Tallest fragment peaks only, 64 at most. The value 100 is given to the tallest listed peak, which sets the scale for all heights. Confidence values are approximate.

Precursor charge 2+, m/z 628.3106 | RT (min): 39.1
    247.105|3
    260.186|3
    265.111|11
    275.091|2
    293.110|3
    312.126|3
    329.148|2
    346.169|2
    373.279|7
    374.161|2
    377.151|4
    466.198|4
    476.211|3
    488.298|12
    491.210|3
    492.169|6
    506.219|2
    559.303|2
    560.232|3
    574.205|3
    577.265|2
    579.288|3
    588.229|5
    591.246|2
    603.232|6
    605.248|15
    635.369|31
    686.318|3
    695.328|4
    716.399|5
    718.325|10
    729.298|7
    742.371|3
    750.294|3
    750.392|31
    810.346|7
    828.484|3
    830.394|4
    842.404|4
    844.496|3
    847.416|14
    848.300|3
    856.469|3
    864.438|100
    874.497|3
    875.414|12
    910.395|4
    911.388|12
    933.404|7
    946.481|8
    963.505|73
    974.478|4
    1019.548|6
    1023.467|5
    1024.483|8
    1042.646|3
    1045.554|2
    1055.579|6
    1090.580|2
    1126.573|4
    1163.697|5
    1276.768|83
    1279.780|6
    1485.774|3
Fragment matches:
y3+	373.279
y4+	488.298
y5+	635.369
y6+	750.392
y7+	864.438
y8+	963.505
y9+	1126.573
b2+	293.110
b4+	506.219
y7-NH3+	847.416
y8-NH3+	946.481
b5-H2O+	603.232
b6-H2O+	750.294
int. VNDF	476.211
int. DFDL	491.210
int. NDFD	492.169
Peptide matches: {"EYVNDFDLLK": "99%"}
Mods: none; Formula: C58H86N12O19; Mass error: -5.2 ppm; Matched intensity: 50%; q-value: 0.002; Precursor neutral mass: 1254.607 Da
Looks chimeric with: TEITDDLHFY [z=2] - y2+ 329.148, y3+ 466.198, y4+ 579.288, y7+ 910.395, y8+ 1023.467

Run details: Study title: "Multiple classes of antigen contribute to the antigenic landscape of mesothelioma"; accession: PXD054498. The sample derives from Homo sapiens. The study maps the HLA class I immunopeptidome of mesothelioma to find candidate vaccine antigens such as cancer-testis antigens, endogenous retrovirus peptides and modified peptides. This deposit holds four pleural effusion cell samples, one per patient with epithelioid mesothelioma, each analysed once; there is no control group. Sample details: material: pleural effusion cells; clinical group: epithelioid malignant pleural mesothelioma; extract: HLA class I peptides (W6/32 immunoprecipitation). Enzyme: none (no digestion step). Acquisition was done on Bruker Daltonics timsTOF series.